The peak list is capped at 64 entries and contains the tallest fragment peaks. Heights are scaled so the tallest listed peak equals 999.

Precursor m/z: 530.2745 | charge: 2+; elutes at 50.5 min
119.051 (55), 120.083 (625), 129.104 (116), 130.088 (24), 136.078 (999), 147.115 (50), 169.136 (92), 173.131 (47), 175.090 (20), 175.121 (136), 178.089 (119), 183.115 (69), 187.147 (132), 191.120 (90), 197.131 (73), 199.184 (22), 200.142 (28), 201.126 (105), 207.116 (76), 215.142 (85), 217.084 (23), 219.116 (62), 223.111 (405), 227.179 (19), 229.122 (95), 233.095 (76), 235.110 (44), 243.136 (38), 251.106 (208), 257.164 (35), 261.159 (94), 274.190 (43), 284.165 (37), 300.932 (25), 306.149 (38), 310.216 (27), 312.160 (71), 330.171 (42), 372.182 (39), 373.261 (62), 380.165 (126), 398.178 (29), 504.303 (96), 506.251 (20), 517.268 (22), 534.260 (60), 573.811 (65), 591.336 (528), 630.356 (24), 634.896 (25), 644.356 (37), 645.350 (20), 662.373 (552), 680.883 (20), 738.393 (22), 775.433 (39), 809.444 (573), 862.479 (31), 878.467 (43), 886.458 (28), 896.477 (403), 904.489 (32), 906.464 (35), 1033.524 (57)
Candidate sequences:
1. YSFASMVVR 99%
Calculated monoisotopic mass: 1058.5219 Da | Mass error: +11.8 ppm | Matched intensity: 72% | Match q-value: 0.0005 | Measured neutral mass: 1058.534 Da | Order taken from the database: none
Fragment matches:
mz,ion
175.121,y1
274.190,y2
373.261,y3
504.303,y4
591.336,y5
662.373,y6
809.444,y7
896.477,y8
251.106,b2
398.178,b3
257.164,y2-NH3
645.350,y6-NH3
878.467,y8-H2O
233.095,b2-H2O
380.165,b3-H2O
223.111,a2
191.120,FA-CO internal
207.116,SF-CO internal
219.116,FA internal
235.110,SF internal
306.149,SFA internal
120.083,immonium F
136.078,immonium Y

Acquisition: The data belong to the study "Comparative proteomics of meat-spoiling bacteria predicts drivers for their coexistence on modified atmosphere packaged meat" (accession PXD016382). Sample conditions: material: bacterial cells; medium: meat simulation medium; time: exponential growth phase. Enzymatic digestion was performed using trypsin. Mass spectrometer: Q Exactive HF-X. Fragmentation method: HCD.